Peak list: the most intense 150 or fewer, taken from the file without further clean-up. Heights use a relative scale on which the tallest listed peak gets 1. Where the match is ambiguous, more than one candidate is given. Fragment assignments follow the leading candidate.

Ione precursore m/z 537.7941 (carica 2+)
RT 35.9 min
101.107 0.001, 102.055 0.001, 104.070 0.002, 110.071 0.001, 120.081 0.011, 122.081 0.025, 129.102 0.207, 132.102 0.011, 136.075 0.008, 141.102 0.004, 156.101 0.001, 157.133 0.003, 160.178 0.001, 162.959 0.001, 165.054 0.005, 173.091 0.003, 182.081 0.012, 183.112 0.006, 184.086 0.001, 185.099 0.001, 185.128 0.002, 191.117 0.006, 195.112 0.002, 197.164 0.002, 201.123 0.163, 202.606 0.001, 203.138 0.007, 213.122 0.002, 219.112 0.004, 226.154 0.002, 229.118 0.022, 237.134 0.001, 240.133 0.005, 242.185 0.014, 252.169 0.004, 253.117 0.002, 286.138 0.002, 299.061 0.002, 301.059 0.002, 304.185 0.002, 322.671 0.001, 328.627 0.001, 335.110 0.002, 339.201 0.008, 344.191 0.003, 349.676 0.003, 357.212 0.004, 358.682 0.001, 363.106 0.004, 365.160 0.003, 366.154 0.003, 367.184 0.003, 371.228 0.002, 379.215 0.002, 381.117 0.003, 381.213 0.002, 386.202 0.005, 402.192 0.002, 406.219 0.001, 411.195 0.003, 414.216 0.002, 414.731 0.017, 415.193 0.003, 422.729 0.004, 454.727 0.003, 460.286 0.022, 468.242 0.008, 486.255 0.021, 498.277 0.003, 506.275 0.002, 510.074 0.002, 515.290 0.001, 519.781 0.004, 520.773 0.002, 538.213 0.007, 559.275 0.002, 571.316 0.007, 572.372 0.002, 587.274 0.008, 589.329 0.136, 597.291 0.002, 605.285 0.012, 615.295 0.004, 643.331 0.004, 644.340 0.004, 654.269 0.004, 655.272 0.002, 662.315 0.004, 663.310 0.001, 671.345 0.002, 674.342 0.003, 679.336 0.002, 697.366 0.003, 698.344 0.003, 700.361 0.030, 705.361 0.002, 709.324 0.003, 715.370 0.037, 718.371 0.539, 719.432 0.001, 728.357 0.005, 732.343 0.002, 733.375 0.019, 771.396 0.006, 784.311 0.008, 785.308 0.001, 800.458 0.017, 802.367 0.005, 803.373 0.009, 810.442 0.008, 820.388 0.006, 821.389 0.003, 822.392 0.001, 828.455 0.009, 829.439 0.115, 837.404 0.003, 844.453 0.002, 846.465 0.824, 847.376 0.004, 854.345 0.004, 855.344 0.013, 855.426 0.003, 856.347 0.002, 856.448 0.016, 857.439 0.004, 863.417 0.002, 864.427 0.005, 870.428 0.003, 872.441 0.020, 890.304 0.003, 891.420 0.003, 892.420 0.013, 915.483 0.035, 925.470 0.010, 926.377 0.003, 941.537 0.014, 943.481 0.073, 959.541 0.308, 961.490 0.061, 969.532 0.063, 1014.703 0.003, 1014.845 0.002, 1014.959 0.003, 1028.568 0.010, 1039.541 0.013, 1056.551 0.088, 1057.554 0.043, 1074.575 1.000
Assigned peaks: 132.10 y1 +L, 203.14 y2 +A, 304.19 y3 +T, 460.29 y4 +R, 589.33 y5 +E, 718.37 y6 +E, 846.47 y7 +K, 959.54 y8 +L, 229.12 b2 +DL, 357.21 b3 +K, 486.26 b4 +E, 615.30 b5 +E, 771.40 b6 +R, 386.20 b6^2+, 872.44 b7 +T, 943.48 b8 +A, 185.13 y2-H2O, 571.32 y5-H2O, 700.36 y6-H2O, 828.46 y7-H2O, 829.44 y7-NH3, 414.73 y7-H2O^2+, 941.54 y8-H2O, 339.20 b3-H2O, 468.24 b4-H2O, 597.29 b5-H2O, 855.43 b7-NH3, 925.47 b8-H2O, 201.12 a2, 844.45 a7, 915.48 a8, 1074.58 precursor, 173.09 int TA, 242.19 int LK, 371.23 int LKE, 415.19 int EER, 101.11 imm K, 102.06 imm E
Suggested sequence: DLKEERTAL
Certainty: 0.99
Calculated mass: 1073.5717 Da
Precursor mass error: +1.8 ppm
Explained intensity: 79%
Bond coverage: 8 of 8
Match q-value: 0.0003
Protein match: IQ domain-containing protein E (IQCE, Q6IPM2)
Location: 399-407
Measured neutral mass: 1073.574 Da
Residues whose order the peaks leave open: none

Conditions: The study looks for mycobacterial peptides presented by HLA molecules on THP-1 macrophages infected with BCG, to find new tuberculosis vaccine antigens. HLA class I (W6/32) peptides were eluted from infected cells under several conditions (live or heat-killed BCG, with or without IFN-gamma plus anti-IL10, harvested at 1 or 7 days). Each sample was split into two HPLC fraction pools. Recorded for this sample: organism: Homo sapiens infected with Mycobacterium bovis BCG; strain: THP-1; material: macrophage-like cells (PMA-differentiated); treatment: infection with BCG-GFP; extract: HLA class I-bound peptides (W6/32 immunoprecipitation); fraction: pooled odd HPLC fractions. Digestion protocol: none (no protease). The mass spectrometer was Orbitrap Fusion Lumos.